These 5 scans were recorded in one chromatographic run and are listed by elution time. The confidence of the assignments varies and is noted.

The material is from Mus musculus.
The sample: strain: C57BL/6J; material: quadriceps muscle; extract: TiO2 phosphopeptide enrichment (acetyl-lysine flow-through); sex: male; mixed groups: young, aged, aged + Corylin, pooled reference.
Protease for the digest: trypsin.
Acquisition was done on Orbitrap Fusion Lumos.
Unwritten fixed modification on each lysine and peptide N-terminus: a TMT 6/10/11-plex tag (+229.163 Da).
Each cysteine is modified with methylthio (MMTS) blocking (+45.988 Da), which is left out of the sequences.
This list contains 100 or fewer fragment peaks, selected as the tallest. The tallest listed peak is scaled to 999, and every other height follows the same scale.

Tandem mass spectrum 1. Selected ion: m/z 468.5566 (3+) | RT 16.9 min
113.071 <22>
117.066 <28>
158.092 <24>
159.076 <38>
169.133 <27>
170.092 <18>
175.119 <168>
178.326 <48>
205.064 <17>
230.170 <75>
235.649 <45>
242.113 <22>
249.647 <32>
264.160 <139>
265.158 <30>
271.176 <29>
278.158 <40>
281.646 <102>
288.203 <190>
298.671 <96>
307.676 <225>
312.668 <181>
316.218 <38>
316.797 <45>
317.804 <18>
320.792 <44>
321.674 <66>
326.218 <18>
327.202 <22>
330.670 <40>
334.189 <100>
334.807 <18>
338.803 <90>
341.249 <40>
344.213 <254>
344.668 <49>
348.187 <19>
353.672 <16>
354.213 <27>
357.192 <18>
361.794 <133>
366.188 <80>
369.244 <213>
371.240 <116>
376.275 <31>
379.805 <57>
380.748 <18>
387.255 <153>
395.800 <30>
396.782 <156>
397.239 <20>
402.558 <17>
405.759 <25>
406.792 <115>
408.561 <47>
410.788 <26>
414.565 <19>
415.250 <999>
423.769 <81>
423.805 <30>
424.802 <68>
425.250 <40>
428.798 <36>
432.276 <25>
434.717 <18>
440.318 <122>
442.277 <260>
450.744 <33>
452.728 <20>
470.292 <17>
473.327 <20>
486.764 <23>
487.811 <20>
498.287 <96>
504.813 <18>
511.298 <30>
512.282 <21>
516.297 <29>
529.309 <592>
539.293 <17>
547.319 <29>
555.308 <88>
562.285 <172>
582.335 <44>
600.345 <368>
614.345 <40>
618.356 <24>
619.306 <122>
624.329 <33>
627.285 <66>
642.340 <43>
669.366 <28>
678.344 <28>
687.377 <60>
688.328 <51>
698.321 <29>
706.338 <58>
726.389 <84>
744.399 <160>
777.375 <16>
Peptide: NAM(ox)GSASAT(ph)IR
Posterior probability: 0.98
Mods: oxidation on M3 and phosphorylation on T9 | Calculated mass: 1402.6479 Da | Error: +0.1 ppm
Fragment matches: 415.250 (b2); 529.309 (y5-H3PO4); 600.345 (y6-H3PO4); 442.277 (y4-H3PO4); 344.213 (b1); 288.203 (y2); 562.285 (b3); 175.119 (y1); 744.399 (y8-H3PO4); 387.255 (a2); 619.306 (b4); 371.240 (y3-H3PO4); 498.287 (b3-CH4SO); 555.308 (b4-CH4SO); 230.170 (whole tag); 627.285 (y5); 687.377 (y7-H3PO4); 706.338 (b5); 688.328 (b5-H2O); 642.340 (b5-CH4SO); 159.076 (SA internal); 316.218 (a1); 265.158 (y5-H3PO4²⁺); 271.176 (y2-NH3); 698.321 (y6); 678.344 (a5); 158.092 (y1-NH3); 397.239 (b2-H2O); 205.064 (M(ox)G internal); 777.375 (b6)

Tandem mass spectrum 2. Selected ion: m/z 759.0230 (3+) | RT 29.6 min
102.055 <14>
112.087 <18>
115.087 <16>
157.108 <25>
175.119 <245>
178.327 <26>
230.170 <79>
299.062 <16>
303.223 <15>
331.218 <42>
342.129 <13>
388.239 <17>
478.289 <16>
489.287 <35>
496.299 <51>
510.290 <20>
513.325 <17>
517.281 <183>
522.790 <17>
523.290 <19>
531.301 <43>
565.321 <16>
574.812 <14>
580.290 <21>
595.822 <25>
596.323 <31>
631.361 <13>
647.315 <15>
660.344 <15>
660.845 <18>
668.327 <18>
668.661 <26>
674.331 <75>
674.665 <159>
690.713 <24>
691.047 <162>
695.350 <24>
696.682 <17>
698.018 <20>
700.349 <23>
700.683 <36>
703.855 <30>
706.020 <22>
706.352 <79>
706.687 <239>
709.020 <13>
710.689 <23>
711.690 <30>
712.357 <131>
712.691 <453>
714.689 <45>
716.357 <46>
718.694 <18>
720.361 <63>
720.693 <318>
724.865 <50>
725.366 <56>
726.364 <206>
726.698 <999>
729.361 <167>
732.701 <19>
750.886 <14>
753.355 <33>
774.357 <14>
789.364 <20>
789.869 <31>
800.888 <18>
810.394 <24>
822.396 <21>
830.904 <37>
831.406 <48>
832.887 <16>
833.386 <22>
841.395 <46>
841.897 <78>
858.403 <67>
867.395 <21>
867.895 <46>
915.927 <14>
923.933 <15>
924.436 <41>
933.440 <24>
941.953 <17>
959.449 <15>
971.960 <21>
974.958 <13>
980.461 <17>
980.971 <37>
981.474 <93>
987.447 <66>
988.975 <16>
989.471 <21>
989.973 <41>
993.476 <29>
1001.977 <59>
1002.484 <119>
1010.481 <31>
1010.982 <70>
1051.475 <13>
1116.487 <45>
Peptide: TGEPDEEEGTFRSS(ph)IRR
Posterior probability: 0.80
Also possible: TGEPDEEEGTFRS(ph)SIRR (0.15)
Too few site-determining ions to place the modification firmly.
Fragment matches (top candidate): 175.119 (y1); 726.364 (prec-H3PO4³⁺); 517.281 (b3); 729.361 (b5); 1002.484 (b16-H3PO4²⁺ 13C); 230.170 (whole tag); 858.403 (b6); 987.447 (b7); 1001.977 (b16-H3PO4²⁺); 725.366 (y12-H3PO4²⁺ 13C); 724.865 (y12-H3PO4²⁺); 831.406 (y14-H3PO4²⁺ 13C); 1116.487 (b8); 531.301 (y9-H3PO4²⁺); 331.218 (b1); 830.904 (y14-H3PO4²⁺); 489.287 (a3); 596.323 (b4-H2O); 789.869 (b12²⁺ 13C); 595.822 (y10-H3PO4²⁺); 157.108 (y1-H2O); 833.386 (b13²⁺ 13C); 867.395 (b14-H3PO4²⁺); 580.290 (y9²⁺); 789.364 (b12²⁺); 112.087 (imm(R-NH3)); 660.845 (y11-H3PO4²⁺ 13C); 513.325 (y4-H3PO4); 388.239 (b2); 832.887 (b13²⁺); 660.344 (y11-H3PO4²⁺); 959.449 (a7); 923.933 (b15-H3PO4²⁺); 303.223 (a1); 102.055 (imm(E)); 342.129 (EPD internal)

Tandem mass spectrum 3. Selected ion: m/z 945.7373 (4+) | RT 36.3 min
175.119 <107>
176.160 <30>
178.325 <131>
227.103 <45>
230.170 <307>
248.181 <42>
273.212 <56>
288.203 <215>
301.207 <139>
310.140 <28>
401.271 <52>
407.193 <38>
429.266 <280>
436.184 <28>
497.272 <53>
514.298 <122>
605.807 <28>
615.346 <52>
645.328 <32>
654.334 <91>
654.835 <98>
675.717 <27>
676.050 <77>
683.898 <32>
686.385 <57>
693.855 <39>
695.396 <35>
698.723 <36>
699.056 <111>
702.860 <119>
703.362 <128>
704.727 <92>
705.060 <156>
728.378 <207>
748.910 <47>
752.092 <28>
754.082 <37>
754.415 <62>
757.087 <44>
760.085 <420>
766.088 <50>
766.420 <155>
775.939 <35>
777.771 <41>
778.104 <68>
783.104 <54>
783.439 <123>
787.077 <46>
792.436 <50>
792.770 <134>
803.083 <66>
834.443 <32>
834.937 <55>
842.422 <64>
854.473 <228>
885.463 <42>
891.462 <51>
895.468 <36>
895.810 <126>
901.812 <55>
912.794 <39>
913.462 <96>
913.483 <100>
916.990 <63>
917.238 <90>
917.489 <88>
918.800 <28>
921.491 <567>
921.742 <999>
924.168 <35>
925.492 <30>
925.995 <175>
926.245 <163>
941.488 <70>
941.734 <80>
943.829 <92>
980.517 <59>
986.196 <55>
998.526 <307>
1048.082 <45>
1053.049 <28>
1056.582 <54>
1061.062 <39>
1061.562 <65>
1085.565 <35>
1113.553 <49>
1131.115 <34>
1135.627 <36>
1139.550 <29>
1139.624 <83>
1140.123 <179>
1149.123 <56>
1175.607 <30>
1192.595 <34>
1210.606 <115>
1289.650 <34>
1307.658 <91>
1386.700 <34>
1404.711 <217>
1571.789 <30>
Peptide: AQPSDNAPEKGNKSPS(ph)PPPDGSPAATPEIR
Posterior probability: 0.85
Also possible: AQPSDNAPEKGNKS(ph)PSPPPDGSPAATPEIR (0.10)
Too few site-determining ions to place the modification firmly.
Mods: phosphorylation on S16 | Calculated mass: 3778.9136 Da | Error: +1.7 ppm
Fragment matches (top candidate): 230.170 (whole tag); 998.526 (y10); 429.266 (b2); 854.473 (y8); 1404.711 (y14); 288.203 (y2); 728.378 (b5); 1140.123 (b16-H3PO4²⁺ 13C); 705.060 (b14³⁺ 13C); 301.207 (b1); 703.362 (y14²⁺ 13C); 514.298 (y4); 702.860 (y14²⁺); 1210.606 (y12); 175.119 (y1); 654.835 (y13²⁺ 13C); 913.462 (b7); 704.727 (b14³⁺); 654.334 (y13²⁺); 1307.658 (y13); 1139.624 (b16-H3PO4²⁺); 842.422 (b6); 980.517 (y10-H2O); 686.385 (y6); 273.212 (a1); 834.937 (b12²⁺ 13C); 1056.582 (b14²⁺); 497.272 (y4-NH3); 401.271 (a2); 615.346 (y5); 1113.553 (y11); 748.910 (b10²⁺); 1048.082 (b14-NH3²⁺); 885.463 (a7); 693.855 (y14-H2O²⁺); 407.193 (PPPD internal); 1386.700 (y14-H2O); 1192.595 (y12-H2O); 1289.650 (y13-H2O); 834.443 (b12²⁺); 645.328 (y13-H2O²⁺); 1139.550 (b9); 605.807 (y12²⁺); 310.140 (PPD internal); 675.717 (b13³⁺)

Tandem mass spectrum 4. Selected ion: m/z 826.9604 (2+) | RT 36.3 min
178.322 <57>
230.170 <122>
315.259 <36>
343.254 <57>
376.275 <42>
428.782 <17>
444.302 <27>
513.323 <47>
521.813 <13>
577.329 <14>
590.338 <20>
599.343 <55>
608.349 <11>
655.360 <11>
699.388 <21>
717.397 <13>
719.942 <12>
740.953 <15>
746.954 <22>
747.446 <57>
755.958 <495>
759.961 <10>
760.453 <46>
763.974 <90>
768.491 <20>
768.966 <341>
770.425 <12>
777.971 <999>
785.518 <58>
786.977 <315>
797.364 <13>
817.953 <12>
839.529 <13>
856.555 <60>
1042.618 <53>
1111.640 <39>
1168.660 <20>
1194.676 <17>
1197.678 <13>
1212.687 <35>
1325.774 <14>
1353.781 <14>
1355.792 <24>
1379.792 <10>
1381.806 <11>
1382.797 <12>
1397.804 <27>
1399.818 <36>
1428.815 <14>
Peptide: LTS(ph)GEAPGVRK
Posterior probability: 0.99
Mods: phosphorylation on S3 | Calculated mass: 1651.9064 Da | Error: -0.1 ppm
Fragment matches: 777.971 (prec-H3PO4²⁺); 230.170 (whole tag); 856.555 (y6); 785.518 (y5); 343.254 (b1); 1042.618 (y8); 513.323 (b3-H3PO4); 376.275 (y1); 1111.640 (y9-H3PO4); 315.259 (a1); 1212.687 (y10-H3PO4); 444.302 (b2); 699.388 (b5-H3PO4); 768.491 (y5-NH3); 590.338 (b10-H3PO4²⁺); 428.782 (y6²⁺); 839.529 (y6-NH3); 521.813 (y8²⁺); 797.364 (b5); 817.953 (prec-H2O²⁺); 770.425 (b6-H3PO4)

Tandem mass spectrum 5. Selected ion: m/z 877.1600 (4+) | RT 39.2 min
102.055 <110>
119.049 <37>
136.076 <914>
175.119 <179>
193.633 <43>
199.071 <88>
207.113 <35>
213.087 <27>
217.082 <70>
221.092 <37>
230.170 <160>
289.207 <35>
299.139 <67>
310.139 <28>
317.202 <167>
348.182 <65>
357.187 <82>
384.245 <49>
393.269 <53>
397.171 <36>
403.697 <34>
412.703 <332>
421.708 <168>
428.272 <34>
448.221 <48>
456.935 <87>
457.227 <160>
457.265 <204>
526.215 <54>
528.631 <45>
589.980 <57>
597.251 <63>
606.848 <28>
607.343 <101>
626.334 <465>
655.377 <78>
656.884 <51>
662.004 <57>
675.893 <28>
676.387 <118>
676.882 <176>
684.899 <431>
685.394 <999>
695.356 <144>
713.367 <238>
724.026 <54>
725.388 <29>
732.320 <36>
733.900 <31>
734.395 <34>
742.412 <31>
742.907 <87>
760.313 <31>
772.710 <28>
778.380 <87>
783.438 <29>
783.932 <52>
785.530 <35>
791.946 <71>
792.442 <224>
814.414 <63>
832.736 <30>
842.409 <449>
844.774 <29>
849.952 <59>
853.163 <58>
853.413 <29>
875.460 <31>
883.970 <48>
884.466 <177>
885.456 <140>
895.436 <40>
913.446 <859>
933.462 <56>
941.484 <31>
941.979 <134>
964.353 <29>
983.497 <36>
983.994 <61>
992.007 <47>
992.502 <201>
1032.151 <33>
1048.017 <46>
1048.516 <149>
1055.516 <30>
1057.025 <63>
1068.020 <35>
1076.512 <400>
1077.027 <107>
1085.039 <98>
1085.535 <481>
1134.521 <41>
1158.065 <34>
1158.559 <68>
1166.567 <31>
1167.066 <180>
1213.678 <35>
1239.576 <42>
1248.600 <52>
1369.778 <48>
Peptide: SPPDSEAYYGETDS(ph)DVDGPATQEKPRR
Posterior probability: 0.98
Mods: phosphorylation on S14 | Calculated mass: 3504.6088 Da | Error: +0.6 ppm
Fragment matches: 136.076 (imm(Y)); 913.446 (b7); 626.334 (b4); 842.409 (b6); 684.899 (y10²⁺); 1076.512 (b8); 713.367 (b5); 175.119 (y1); 676.882 (y10-NH3²⁺ 13C); 317.202 (b1); 230.170 (whole tag); 1048.516 (a8); 695.356 (b5-H2O); 885.456 (a7); 676.387 (y10-NH3²⁺); 102.055 (imm(E)); 1085.039 (y18-H3PO4²⁺); 199.071 (SE-H2O internal); 456.935 (y10³⁺); 791.946 (y12²⁺); 217.082 (SE internal); 597.251 (PPDSEA internal); 814.414 (a6); 526.215 (PPDSE internal); 393.269 (y4²⁺); 783.932 (y12-NH3²⁺ 13C); 883.970 (y14-H3PO4²⁺); 992.007 (y16-H3PO4²⁺); 1239.576 (b9); 895.436 (b7-H2O); 221.092 (YG internal); 397.171 (PPDS internal); 785.530 (y4); 289.207 (a1); 428.272 (y3); 734.395 (y11-NH3²⁺ 13C); 733.900 (y11-NH3²⁺); 941.484 (y15-H3PO4²⁺); 742.412 (y11²⁺); 1166.567 (y19-H3PO4²⁺); 783.438 (y12-NH3²⁺); 310.139 (PPD internal); 675.893 (y10-H2O²⁺); 213.087 (PD internal)